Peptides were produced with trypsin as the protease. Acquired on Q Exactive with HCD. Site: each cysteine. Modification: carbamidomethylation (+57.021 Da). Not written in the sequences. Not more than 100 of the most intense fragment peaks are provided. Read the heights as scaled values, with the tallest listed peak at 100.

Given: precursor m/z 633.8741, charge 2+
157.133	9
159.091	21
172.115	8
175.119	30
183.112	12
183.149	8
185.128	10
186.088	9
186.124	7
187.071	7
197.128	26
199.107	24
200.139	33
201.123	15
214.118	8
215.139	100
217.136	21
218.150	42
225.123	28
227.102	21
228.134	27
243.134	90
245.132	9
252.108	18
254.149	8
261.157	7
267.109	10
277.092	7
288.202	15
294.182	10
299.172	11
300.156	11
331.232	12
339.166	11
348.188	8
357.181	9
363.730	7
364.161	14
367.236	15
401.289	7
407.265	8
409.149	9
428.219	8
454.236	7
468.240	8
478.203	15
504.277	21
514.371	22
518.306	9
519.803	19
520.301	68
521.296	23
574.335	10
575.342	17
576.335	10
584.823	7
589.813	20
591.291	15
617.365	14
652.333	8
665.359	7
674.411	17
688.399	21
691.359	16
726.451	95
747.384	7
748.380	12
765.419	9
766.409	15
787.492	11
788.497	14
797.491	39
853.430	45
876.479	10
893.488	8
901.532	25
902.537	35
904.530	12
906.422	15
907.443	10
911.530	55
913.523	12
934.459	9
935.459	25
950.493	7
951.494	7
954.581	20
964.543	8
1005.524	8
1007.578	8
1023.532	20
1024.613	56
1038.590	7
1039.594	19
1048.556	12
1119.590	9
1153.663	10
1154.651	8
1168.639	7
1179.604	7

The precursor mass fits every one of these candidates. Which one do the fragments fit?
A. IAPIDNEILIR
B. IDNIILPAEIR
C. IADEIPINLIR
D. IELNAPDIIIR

Choose D, IELNAPDIIIR. In terms of matched b and y ions, the counts are 6 for A, 3 for B, 6 for C and 11 for D.

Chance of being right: 0.99
Assigned peaks:
mz,ion
215.14,a(2)
726.45,y(6)
243.13,b(2)
1024.61,y(9)
911.53,y(8)
797.49,y(7)
175.12,y(1)
225.12,b(2)-H2O
514.37,y(4)
288.20,y(2)
299.17,int LNA
1153.66,y(10)
1007.58,y(9)-NH3
363.73,y(6)++
401.29,y(3)